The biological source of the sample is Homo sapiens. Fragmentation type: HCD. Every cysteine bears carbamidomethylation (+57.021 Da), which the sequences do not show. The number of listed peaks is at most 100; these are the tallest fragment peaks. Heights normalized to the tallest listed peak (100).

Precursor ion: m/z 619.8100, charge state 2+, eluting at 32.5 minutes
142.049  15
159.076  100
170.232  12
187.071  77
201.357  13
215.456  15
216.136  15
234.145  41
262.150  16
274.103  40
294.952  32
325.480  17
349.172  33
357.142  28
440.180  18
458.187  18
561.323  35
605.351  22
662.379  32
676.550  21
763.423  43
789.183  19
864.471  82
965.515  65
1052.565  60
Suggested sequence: N(deam)ASTTTTVIDSK (99%)
PTMs: deamidation on N1 | Molecular formula: C50H87N13O23 | Precursor mass error: +1.3 ppm | Cleavages seen: 8 of 11 | From protein: Triadin (TRDN, Q13061) | Location: 9-20 | Order taken from the database: N1-A2, V8-I9, S11-K12
Annotated peaks:
- 234.15: y2
- 349.17: y3
- 561.32: y5
- 662.38: y6
- 763.42: y7
- 864.47: y8
- 965.52: y9
- 187.07: b2
- 274.10: b3
- 216.14: y2-H2O
- 357.14: b4-H2O
- 458.19: b5-H2O
- 159.08: a2